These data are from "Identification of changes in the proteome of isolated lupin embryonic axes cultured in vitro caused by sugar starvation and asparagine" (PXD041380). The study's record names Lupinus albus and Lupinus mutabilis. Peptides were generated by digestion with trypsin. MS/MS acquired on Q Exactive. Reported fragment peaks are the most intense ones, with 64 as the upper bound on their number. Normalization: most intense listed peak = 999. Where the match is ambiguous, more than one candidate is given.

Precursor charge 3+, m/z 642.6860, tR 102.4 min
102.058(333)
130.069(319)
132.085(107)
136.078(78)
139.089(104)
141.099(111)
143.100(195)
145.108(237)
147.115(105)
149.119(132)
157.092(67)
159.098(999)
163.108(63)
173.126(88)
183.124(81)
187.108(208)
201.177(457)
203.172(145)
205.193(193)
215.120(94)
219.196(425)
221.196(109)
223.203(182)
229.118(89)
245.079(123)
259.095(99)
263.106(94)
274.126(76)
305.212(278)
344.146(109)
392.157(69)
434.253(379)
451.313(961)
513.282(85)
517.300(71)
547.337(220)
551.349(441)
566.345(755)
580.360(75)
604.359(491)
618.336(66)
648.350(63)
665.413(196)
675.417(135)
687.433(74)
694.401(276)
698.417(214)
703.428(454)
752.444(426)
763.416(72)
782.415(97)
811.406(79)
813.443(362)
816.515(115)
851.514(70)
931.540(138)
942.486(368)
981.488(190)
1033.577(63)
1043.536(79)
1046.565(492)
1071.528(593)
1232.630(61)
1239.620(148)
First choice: [iTRAQ8plex]-EIGVLN[Deamidated]DWENK[iTRAQ8plex] - 0.98
Modified residues: an iTRAQ 8-plex tag on the N-terminus, deamidation on N6 and an iTRAQ 8-plex tag on K11
Chemical formula: C72[13C]14H136N20[15N]2O27
Share of listed intensity explained: 28%
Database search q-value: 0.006
Protein match: Cytochrome b5 heme-binding domain-containing protein (LLUT_LOCUS20184, A0AAV1XC54)
Location: 79-89
Neutral mass: 1925.036 Da
Order taken from the database: E9-N10
Peak annotations: 305.21 whole tag, 344.15 internal-LN[Deamidated]D, 434.25 b1, 451.31 y1, 547.34 b2, 604.36 b3, 694.40 y3, 703.43 b4, 816.52 b5, 931.54 b6, 1046.57 b7, 1232.63 b8